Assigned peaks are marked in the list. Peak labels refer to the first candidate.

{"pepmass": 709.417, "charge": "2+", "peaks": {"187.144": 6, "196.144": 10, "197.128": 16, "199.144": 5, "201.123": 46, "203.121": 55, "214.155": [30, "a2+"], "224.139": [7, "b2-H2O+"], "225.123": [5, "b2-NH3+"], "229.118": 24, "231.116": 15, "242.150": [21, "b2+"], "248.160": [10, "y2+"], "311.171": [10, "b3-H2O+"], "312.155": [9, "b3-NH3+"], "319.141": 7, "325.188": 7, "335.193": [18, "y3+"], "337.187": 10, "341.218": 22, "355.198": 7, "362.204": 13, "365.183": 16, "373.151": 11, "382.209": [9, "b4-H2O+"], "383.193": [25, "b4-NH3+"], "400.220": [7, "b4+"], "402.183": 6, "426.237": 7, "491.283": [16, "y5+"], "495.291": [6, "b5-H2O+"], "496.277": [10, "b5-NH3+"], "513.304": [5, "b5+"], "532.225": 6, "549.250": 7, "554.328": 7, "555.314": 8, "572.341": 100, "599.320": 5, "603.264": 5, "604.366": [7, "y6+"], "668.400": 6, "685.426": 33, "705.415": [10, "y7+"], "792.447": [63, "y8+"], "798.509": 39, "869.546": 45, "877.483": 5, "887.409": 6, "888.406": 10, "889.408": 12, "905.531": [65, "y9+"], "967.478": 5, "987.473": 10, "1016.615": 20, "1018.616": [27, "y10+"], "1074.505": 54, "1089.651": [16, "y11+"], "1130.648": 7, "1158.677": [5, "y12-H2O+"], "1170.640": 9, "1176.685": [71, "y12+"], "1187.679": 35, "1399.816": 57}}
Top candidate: QLSALLSTLGVSTK (confidence 99%)
Mods: none
Elemental formula: C62H112N16O21
Intensity explained: 37%
From protein: Pre-tRNA-processing protein PTA1 (PTA1, Q01329)
Protein's organism: Saccharomyces cerevisiae

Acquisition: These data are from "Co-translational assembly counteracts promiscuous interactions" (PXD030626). This one is from Saccharomyces cerevisiae. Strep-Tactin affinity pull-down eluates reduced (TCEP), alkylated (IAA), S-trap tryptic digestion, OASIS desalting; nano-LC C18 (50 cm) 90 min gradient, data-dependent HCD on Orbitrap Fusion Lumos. The sample: material: affinity pull-down eluate. Enzymatic digestion was performed using trypsin. The measurements were made on Orbitrap Fusion Lumos. Charge deconvolution was applied to those fragments whose charge was readable.